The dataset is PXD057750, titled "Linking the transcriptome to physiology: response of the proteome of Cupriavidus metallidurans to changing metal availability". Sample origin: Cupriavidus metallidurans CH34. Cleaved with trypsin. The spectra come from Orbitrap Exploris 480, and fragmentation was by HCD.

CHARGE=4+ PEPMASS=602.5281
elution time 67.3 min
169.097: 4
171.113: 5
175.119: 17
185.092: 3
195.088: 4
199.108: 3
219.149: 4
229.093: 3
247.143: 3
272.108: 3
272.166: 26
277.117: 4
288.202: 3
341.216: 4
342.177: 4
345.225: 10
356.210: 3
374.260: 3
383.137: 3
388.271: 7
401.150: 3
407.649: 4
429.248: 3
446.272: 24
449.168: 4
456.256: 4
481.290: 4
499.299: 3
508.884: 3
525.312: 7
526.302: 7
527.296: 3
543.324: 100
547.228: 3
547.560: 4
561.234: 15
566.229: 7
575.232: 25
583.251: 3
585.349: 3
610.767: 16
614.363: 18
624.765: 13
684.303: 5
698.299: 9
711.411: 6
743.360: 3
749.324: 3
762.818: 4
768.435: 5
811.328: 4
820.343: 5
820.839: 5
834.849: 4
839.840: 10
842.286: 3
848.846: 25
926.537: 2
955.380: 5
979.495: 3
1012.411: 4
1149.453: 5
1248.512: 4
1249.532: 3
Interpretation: C[Pyro-carbamidomethyl]KEC[Carbamidomethyl]GSHLGHVFEDGPAPTGLR
Conf.: 75%
Other candidates: another sequence or form [25%]
Interpreted peaks:
169.097 internal PA
171.113 internal LG
175.119 y1
195.088 internal GH
199.108 internal PT
219.149 internal VF-CO
247.143 internal VF
272.108 b2
272.166 y5^2
277.117 internal FE
288.202 y2
345.225 y3
356.210 y7^2
383.137 b3-H2O
401.150 b3
429.248 y4-NH3
446.272 y4
449.168 internal FEDG
508.884 b13^3
525.312 y5-H2O
526.302 y5-NH3
543.324 y5
547.228 b14^3
547.560 b14^3+i
566.229 b15^3
575.232 b10^2
614.363 y6
624.765 b11^2
698.299 b12^2
711.411 y7
762.818 b13^2
768.435 y8
811.328 b14-H2O^2
820.343 b14^2
820.839 b14^2+i
839.840 b15-H2O^2
842.286 b7
848.846 b15^2
955.380 b8
1149.453 b10
1248.512 b11